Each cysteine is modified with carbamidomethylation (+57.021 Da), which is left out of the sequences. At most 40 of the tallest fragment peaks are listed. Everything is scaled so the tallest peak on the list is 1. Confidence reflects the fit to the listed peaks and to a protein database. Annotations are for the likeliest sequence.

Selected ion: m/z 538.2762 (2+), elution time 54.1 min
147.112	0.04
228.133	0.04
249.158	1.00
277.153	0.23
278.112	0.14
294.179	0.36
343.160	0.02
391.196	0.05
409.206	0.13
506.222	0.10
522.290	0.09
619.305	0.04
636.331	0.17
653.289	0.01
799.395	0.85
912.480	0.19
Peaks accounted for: y1 +K = 147.112, y2 +F = 294.179, y3 +D = 409.206, y4 +L = 522.290, y5 +N = 636.331, y6 +Y = 799.395, y7 +L = 912.480, b2 +YL = 277.153, y3-H2O = 391.196, y5-NH3 = 619.305, a2 = 249.158, int(NL) = 228.133, int(YN) = 278.112, int(NLD) = 343.160, int(YNLD) = 506.222
Rank 1: YLYNLDFK
Estimated confidence: 99%
Modified residues: none | Formula: C53H74N10O14 | Backbone bonds with an ion: 7 of 7 | Neutral mass: 1074.538 Da | Residues the ladder does not order: none

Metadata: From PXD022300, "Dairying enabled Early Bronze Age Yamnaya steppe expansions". The sample: organism: Homo sapiens; material: dental calculus (ancient). Peptides were produced with trypsin as the protease. These spectra were measured on Q Exactive HF.